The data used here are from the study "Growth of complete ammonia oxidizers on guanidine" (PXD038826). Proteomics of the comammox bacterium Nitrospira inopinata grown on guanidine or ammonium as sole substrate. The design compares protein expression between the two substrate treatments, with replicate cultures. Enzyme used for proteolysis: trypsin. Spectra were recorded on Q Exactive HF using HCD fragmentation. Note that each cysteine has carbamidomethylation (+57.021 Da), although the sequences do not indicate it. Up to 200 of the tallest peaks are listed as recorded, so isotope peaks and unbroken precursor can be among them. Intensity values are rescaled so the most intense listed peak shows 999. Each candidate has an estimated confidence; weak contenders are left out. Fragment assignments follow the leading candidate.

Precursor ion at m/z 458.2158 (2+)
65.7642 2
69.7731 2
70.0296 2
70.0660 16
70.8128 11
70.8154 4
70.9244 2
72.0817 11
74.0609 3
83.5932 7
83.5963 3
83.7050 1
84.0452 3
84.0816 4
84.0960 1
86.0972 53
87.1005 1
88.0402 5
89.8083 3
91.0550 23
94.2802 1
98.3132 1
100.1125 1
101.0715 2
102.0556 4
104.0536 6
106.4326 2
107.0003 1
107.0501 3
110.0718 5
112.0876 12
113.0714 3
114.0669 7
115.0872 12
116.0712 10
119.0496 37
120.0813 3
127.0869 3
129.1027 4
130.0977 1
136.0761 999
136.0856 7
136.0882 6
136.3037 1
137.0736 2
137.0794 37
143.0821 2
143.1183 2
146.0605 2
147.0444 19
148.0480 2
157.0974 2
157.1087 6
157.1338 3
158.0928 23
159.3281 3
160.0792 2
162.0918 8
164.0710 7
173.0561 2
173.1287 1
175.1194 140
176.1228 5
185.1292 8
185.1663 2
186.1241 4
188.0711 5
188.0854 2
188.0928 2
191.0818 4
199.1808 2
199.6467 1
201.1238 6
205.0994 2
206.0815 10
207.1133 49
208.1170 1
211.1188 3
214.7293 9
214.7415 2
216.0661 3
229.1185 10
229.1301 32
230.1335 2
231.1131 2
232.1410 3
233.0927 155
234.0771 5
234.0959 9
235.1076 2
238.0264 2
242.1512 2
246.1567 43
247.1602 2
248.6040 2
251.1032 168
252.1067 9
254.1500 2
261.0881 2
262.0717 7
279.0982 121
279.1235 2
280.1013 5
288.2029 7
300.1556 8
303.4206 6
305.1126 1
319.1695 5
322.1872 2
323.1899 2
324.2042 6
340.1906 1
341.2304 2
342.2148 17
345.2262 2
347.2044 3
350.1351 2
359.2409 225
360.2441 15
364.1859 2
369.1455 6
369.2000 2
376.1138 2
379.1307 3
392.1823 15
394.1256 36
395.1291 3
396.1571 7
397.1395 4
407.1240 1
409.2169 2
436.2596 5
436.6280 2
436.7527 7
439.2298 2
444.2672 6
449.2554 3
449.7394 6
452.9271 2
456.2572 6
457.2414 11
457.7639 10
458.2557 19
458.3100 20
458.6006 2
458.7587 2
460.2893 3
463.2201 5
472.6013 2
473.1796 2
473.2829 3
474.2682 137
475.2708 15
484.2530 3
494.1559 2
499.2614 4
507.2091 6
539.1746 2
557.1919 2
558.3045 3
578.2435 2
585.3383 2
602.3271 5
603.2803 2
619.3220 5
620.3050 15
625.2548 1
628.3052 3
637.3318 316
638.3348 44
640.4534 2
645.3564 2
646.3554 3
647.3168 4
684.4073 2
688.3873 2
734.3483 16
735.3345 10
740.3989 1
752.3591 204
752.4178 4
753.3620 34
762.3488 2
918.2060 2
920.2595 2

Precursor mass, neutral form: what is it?
A neutral mass of 914.417 Da follows from (m/z − 1.00728) × 2.

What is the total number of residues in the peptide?
Number of residues: 7.

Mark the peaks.
86.0972 immonium L/I
87.1005 immonium L/I isotope
88.0402 immonium D
112.0876 immonium R-NH3
136.0761 immonium Y
157.1087 y1-H2O
157.1338 LA-CO internal
158.0928 y1-NH3
175.1194 y1
176.1228 y1 isotope
185.1292 LA internal
201.1238 DL-CO internal
229.1185 DL internal
229.1301 y2-NH3
230.1335 y2-NH3 isotope
246.1567 y2
247.1602 y2 isotope
251.1032 a2
252.1067 a2 isotope
261.0881 b2-H2O
279.0982 b2
280.1013 b2 isotope
300.1556 DLA internal
319.1695 y5(2+)
341.2304 y3-H2O
342.2148 y3-NH3
359.2409 y3
360.2441 y3 isotope
392.1823 YDL internal
394.1256 DYD internal
395.1291 DYD internal isotope
456.2572 y4-H2O
463.2201 YDLA internal
474.2682 y4
475.2708 y4 isotope
507.2091 DYDL internal
539.1746 b4-H2O
557.1919 b4
619.3220 y5-H2O
620.3050 y5-NH3
637.3318 y5
638.3348 y5 isotope
734.3483 y6-H2O
735.3345 y6-NH3
752.3591 y6
753.3620 y6 isotope

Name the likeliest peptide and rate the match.
YDYDLAR
Assignment confidence: confident, 99%

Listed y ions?
y1, y2, y3, y4, y5 and y6.